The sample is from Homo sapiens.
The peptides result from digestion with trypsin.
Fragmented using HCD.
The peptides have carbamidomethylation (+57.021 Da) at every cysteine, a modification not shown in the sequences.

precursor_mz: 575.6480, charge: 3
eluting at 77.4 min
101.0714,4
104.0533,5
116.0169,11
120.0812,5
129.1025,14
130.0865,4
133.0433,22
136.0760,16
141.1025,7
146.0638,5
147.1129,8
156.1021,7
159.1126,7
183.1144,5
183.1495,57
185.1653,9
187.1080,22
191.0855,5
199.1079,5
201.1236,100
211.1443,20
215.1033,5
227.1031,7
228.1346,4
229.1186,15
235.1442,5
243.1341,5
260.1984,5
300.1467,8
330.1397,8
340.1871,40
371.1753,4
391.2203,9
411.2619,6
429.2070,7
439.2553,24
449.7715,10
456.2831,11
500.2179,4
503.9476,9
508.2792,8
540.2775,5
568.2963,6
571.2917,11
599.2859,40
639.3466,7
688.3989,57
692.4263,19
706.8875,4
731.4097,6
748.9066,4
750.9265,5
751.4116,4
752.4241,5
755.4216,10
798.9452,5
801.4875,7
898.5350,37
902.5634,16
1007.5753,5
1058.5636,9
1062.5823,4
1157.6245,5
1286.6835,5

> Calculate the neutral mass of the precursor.
The calculation (m/z − 1.00728) × 3 returns 1723.922 Da.

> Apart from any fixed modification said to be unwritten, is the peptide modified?
No modification to report.

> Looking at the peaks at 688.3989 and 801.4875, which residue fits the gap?
Observed 113.0886, residue mass 113.0841, matched to leucine or isoleucine (L/I).

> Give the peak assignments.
{"y1": 147.11, "y2": 260.20, "y6": 688.40, "y7": 801.49, "y8": 898.54, "y8++": 449.77, "y9": 1058.56, "y10": 1157.62, "y11": 1286.68, "y13++": 748.91, "b2": 229.12, "b4": 439.26, "b5": 568.30, "y1-H2O": 129.10, "y1-NH3": 130.09, "a2": 201.12, "a4": 411.26, "internal SNQ": 330.14, "internal PIE": 340.19, "internal CPI": 371.18, "internal SNQV": 429.21, "internal PISNQ": 540.28, "internal PIEVC": 599.29, "internal PISNQV": 639.35, "imm. Q": 101.07, "imm. C(cam)": 133.04}

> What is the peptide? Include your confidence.
DIPIEVCPISNQVLK
Assignment confidence: 0.99